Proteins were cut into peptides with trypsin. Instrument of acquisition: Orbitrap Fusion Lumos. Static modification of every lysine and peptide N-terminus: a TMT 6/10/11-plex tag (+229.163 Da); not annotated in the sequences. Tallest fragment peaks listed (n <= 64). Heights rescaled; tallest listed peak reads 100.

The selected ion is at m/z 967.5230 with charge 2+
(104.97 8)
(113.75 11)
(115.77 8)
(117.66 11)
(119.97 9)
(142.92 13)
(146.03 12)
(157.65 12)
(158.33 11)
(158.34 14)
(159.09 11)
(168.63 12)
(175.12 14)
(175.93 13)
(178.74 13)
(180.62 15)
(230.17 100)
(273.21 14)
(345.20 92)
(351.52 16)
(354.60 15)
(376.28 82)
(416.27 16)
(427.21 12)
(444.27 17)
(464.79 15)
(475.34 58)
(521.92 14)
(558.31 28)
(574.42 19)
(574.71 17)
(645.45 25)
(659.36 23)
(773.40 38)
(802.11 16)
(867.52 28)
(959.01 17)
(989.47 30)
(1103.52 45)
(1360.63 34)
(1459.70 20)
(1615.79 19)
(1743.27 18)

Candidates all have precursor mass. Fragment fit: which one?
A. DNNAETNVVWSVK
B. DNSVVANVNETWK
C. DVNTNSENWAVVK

Option C.

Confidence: 99%
Marked peaks: 159.09 imm W, 230.17 whole tag, 345.20 b1+, 376.28 y1+, 416.27 a2+, 444.27 b2+, 475.34 y2+, 558.31 b3+, 574.42 y3+, 645.45 y4+, 659.36 b4+, 773.40 b5+, 959.01 prec-NH3++, 989.47 b7+, 1103.52 b8+, 1360.63 b10+, 1459.70 b11+